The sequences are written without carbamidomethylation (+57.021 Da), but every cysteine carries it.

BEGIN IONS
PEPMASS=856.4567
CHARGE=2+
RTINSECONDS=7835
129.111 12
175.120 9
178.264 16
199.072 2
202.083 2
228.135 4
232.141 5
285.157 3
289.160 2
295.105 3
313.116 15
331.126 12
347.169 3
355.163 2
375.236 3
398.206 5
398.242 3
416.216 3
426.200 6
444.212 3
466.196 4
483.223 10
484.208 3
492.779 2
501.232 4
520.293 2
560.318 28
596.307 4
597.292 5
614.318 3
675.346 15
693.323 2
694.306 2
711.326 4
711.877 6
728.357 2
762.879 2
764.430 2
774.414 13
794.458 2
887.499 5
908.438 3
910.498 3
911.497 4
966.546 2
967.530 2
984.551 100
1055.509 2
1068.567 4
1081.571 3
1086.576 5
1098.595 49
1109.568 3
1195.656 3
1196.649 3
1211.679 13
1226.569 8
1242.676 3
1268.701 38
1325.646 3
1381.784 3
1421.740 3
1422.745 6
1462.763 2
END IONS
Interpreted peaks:
- y1 +R, 175.120
- y3 +SL, 375.236
- y5 +GQ, 560.318
- y6 +D, 675.346
- y7 +V, 774.414
- y8 +I, 887.499
- y9 +P, 984.551
- y9++, 492.779
- y10 +N, 1098.595
- y11 +L, 1211.679
- y12 +G, 1268.701
- y13 +L, 1381.784
- b3 +ESN, 331.126
- b4 +L, 444.212
- b5 +G, 501.232
- b6 +L, 614.318
- b7 +N, 728.357
- y9-H2O, 966.546
- y9-NH3, 967.530
- y10-NH3, 1081.571
- b2-H2O, 199.072
- b3-H2O, 313.116
- b4-H2O, 426.200
- b5-H2O, 483.223
- b5-NH3, 484.208
- b6-H2O, 596.307
- b6-NH3, 597.292
- a4, 416.216
- SN internal, 202.083
- NL internal, 228.135
- NLG internal, 285.157
- NLGL internal, 398.242
Putative peptide: ESNLGLNPIVDGQSLR (99%)
Theoretical neutral mass: 1710.8901 Da | Error: +5.1 ppm | Backbone bonds with an ion: 11 of 15 | Protein: Ribosome-recycling factor (frr, Q2K8Y4) | Species: Rhizobium etli | Measured neutral mass: 1710.899 Da

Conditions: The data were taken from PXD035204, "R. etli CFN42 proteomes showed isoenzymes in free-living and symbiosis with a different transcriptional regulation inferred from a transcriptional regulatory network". organism=Rhizobium etli CFN 42. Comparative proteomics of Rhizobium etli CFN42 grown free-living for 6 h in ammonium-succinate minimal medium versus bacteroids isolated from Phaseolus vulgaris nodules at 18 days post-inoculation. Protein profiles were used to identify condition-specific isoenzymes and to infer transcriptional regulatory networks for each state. Sample conditions: strain: CFN42; material: bacteroids from root nodules; setting: symbiosis with Phaseolus vulgaris; time: 18 days post-inoculation. The digest was prepared with trypsin. These are HCD spectra acquired on LTQ.